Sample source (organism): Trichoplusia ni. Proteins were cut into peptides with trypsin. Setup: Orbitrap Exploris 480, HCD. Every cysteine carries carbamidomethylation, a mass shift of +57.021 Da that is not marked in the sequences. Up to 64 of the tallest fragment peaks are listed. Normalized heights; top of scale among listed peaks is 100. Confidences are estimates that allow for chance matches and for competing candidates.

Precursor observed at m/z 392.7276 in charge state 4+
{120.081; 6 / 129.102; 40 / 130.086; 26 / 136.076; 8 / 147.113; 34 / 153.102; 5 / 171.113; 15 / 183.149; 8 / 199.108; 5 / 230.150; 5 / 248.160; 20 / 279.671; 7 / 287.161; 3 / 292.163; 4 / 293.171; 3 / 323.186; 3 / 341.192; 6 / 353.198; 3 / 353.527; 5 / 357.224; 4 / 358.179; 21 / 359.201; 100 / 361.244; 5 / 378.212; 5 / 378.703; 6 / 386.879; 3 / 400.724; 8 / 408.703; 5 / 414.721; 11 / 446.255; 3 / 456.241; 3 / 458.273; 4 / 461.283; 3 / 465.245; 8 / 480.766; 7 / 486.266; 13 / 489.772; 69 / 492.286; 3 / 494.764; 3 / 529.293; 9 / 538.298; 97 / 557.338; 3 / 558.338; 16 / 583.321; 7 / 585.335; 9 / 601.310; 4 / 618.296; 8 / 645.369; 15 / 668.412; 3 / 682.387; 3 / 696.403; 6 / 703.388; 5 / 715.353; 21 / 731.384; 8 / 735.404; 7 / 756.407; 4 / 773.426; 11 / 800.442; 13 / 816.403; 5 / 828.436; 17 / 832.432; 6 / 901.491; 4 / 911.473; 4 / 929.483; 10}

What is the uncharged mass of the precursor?
First m/z − 1.00728, then × 4: 1566.881 Da.

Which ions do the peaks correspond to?
y1-H2O at 129.10 | y1-NH3 at 130.09 | y1 at 147.11 | y5++ at 279.67 | b5++ at 293.17 | y6++ at 323.19 | b3 at 357.22 | y7-H2O++ at 378.21 | y7-NH3++ at 378.70 | y4 at 461.28 | y9++ at 492.29 | a5 at 557.34 | y5 at 558.34 | b5 at 585.34 | y6 at 645.37 | b6 at 682.39 | y7-NH3 at 756.41 | y7 at 773.43

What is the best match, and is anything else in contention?
VTRVEPIQSPARSK
Assignment confidence: firm
Other possibilities: nothing close

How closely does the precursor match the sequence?
The calculated m/z equals 392.7283; accordingly, the error equals -1.8 ppm.